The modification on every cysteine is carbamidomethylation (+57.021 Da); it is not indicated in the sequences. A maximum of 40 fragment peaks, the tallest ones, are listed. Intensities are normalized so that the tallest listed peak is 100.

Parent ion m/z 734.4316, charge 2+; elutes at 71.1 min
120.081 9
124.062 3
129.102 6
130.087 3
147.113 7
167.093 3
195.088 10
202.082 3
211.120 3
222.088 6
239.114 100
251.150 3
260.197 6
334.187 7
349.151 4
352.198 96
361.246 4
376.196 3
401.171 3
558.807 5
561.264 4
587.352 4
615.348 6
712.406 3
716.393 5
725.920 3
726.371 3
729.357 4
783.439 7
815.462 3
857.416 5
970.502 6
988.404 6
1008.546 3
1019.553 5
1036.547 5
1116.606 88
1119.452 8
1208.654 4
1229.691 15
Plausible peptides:
- REDLVVAPAGVTLK	0.90
Elemental formula: C65H114N18O20 | Calculated monoisotopic mass: 1466.8457 Da | Precursor error: +2.0 ppm | Intensity explained: 10% | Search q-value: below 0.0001 | Protein: Inosine-5'-monophosphate dehydrogenase 2 (Impdh2, P24547) | Residues: 182-195 | Organism: Mus musculus
Ion assignments: y1-18 at 129.102 | y1-17 at 130.087 | y1 at 147.113 | y2 at 260.197 | y3 at 361.246 | b3 at 401.171 | b6 at 712.406 | precursor-17^2 at 725.920 | b7 at 783.439 | b10 at 1008.546 | b12 at 1208.654
Looks chimeric with: THLPGFVEQAGALK, charge 2, m/z 734.40; its peaks: b2 at 239.114 | b3 at 352.198 | y6 at 587.352 | y7 at 716.393 | y8 at 815.462 | y10 at 1019.553 | y11 at 1116.606 | y12 at 1229.691

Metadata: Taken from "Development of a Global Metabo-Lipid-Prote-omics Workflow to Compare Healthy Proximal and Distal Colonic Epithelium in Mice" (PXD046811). The origin of the sample is Mus musculus. Sample conditions: genotype: wild type; health: healthy. Digestion was done with trypsin. The peptide ions were fragmented by HCD; the mass spectrometer was Q Exactive HF-X.